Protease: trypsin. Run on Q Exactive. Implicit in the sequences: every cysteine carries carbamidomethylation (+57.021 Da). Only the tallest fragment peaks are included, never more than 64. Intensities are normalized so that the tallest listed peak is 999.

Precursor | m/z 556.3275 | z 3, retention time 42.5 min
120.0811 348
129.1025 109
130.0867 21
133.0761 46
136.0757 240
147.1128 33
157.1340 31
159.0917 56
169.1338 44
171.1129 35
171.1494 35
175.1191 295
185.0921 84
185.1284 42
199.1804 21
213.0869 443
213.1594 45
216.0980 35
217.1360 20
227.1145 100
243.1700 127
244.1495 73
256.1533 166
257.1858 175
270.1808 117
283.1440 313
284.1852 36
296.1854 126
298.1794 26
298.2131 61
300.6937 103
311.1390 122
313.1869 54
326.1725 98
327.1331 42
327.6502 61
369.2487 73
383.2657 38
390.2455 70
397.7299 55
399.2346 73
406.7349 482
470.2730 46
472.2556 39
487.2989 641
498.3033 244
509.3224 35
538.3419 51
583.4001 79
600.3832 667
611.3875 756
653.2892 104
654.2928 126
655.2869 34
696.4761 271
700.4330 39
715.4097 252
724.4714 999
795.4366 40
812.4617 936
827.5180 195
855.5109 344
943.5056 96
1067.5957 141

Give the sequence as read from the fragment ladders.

Neutral mass 1665.961 Da (precursor m/z 556.3275, 3+).

y series, read from the C-terminus, beginning at water plus a proton (19.018):
y1 175.1191: +156.1013 = R
y3 390.2455: +215.1264 = possibly K + S (order not shown)
y4 487.2989: +97.0534 = P
y5 600.3832: +113.0843 = L/I
y6 715.4097: +115.0265 = D
y7 812.4617: +97.0520 = P
y8 943.5056: +131.0439 = M
Taking the last y ion from MH+ leaves 723.46 = residues left unassigned

From the N-terminus, the b series, with one proton (1.007) as its origin:
b? 399.2346: +398.2273 = residues left unassigned
b? 498.3033: +99.0687 = V
b? 611.3875: +113.0842 = L/I
b? 724.4714: +113.0839 = L/I
b? 855.5109: +131.0395 = M
b? 1067.5957: +212.0848 = possibly D + P (order not shown)

These steps get as far as [gap 398.2273]VLLMPDLP[gap 215.1264]R, leaving the gaps open. L stands for leucine or isoleucine, which have the same mass.

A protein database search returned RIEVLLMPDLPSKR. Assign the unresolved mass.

398.2273: RIE, 398.228 by calculation
215.1264: SK, 215.127 by calculation
Peptide mass: 1665.960 Da (calculated).

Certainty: 99%
Ion assignments: 175.1191 [y1], 185.0921 [internal PS], 213.0869 [internal PD], 213.1594 [internal VL], 300.6937 [y5++], 313.1869 [internal PSK], 326.1725 [internal PDL], 390.2455 [y3], 397.7299 [y7-H2O++], 399.2346 [b3], 406.7349 [y7++], 470.2730 [y4-NH3], 472.2556 [y8++], 487.2989 [y4], 498.3033 [b4], 600.3832 [y5], 611.3875 [b5], 696.4761 [a6], 715.4097 [y6], 724.4714 [b6], 795.4366 [y7-NH3], 812.4617 [y7], 827.5180 [a7], 855.5109 [b7], 943.5056 [y8], 1067.5957 [b9]